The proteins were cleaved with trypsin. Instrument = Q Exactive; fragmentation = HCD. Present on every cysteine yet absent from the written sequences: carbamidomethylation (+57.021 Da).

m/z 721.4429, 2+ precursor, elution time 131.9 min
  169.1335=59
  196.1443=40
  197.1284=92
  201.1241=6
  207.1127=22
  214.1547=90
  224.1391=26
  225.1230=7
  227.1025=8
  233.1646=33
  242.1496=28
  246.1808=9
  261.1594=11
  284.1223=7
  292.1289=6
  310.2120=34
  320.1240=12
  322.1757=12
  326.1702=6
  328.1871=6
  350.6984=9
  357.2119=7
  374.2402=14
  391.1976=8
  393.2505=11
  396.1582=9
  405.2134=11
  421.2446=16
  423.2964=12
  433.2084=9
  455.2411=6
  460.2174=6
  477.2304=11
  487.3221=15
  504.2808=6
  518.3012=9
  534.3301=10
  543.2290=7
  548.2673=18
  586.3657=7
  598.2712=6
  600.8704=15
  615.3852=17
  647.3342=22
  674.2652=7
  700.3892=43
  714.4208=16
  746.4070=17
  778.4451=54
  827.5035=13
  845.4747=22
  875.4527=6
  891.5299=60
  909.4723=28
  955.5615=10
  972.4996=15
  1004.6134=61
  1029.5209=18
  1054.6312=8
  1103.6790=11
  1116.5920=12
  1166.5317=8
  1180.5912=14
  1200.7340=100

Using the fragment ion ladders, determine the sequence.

The precursor ion at m/z 721.4429 carries charge 2+, so its neutral mass is 1440.871 Da.

From a start of water plus a proton (19.018), the y ions read from the C-terminal end:
y2 246.1808: +227.1630 = a gap that may be K + V (this step gives no order)
y3 374.2402: +128.0594 = Q
y4 487.3221: +113.0819 = L/I
y5 615.3852: +128.0631 = Q
y6 778.4451: +163.0599 = Y
y7 891.5299: +113.0848 = L/I
y8 1004.6134: +113.0835 = L/I
y9 1103.6790: +99.0656 = V
y10 1200.7340: +97.0550 = P
From the last y ion up to MH+: 241.14 = a gap that may be L/I + Q (this step gives no order)

The b-ion series, read from the N-terminus, with a start of 1.007 (one proton):
b2 242.1496: +241.1423 = a gap that may be L/I + Q (this step gives no order)
b 827.5035: +585.3539 = unidentified residues
b 955.5615: +128.0580 = Q

These steps get as far as [gap 241.1423]PVLLYQLQ[gap 227.1630], leaving the gaps open. Mass does not tell L from I, so L stands for either.

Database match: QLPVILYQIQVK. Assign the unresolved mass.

QL weighs 241.143, for the gap of 241.1423.
VK weighs 227.163, for the gap of 227.1630.
Total: 1440.870 Da calculated, 1440.871 Da from the precursor.

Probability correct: 0.99
Fragment assignments: 1200.7340 -> y10 | 197.1284 -> internal PV | 214.1547 -> a2 | 1004.6134 -> y8 | 891.5299 -> y7 | 169.1335 -> internal PV-CO | 778.4451 -> y6 | 310.2120 -> internal LPV | 242.1496 -> b2 | 224.1391 -> b2-H2O | 615.3852 -> y5 | 714.4208 -> internal PVILYQ | 421.2446 -> b4-NH3 | 487.3221 -> y4 | 600.8704 -> y10++ | 374.2402 -> y3 | 827.5035 -> b7 | 423.2964 -> internal LPVI | 322.1757 -> b3-NH3 | 405.2134 -> internal LYQ | 1103.6790 -> y9 | 534.3301 -> b5-NH3 | 955.5615 -> b8 | 246.1808 -> y2 | 357.2119 -> y3-NH3 | 225.1230 -> b2-NH3 | 292.1289 -> internal YQ